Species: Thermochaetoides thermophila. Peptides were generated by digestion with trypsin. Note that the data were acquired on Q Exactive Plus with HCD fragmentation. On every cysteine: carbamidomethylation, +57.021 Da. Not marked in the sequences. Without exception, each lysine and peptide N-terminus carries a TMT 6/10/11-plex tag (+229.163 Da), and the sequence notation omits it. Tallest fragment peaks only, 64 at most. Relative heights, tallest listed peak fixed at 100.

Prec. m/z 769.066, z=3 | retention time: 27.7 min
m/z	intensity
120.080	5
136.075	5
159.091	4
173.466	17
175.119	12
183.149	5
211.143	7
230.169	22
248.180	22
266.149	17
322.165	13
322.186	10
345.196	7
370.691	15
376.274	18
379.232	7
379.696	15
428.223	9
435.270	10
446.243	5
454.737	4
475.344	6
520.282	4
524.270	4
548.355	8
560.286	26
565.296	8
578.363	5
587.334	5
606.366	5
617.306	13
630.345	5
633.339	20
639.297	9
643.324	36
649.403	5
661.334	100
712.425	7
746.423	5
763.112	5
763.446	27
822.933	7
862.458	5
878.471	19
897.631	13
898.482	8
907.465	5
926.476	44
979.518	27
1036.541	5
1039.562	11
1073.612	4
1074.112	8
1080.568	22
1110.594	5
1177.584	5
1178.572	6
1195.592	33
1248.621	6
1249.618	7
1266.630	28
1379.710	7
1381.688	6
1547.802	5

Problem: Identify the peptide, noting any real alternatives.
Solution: DTNTPPALADTTDNTLLFR
How sure: confident

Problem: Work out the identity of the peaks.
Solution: Imm-F at 120.080 | y1 at 175.119 | cleaved tag at 230.169 | int. PPA at 266.149 | y2 at 322.186 | b1 at 345.196 | int. PPAL at 379.232 | y3 at 435.270 | b2 at 446.243 | y4 at 548.355 | b3 at 560.286 | int. PPALAD at 565.296 | a4 at 633.339 | b4-18 at 643.324 | y5 at 649.403 | b4 at 661.334 | y6-17 at 746.423 | y6 at 763.446 | y15^2 at 822.933 | y7 at 878.471 | a7 at 898.482 | b7 at 926.476 | y8 at 979.518 | b8 at 1039.562 | y9 at 1080.568 | b9 at 1110.594 | y10-18 at 1177.584 | y10-17 at 1178.572 | y10 at 1195.592 | y11-18 at 1248.621 | y11-18 iso1 at 1249.618 | y11 at 1266.630 | y12 at 1379.710 | y14 at 1547.802

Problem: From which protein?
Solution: G domain-containing protein (CTHT_0071850, G0SFR6, Chaetomium thermophilum), residues 304 to 322.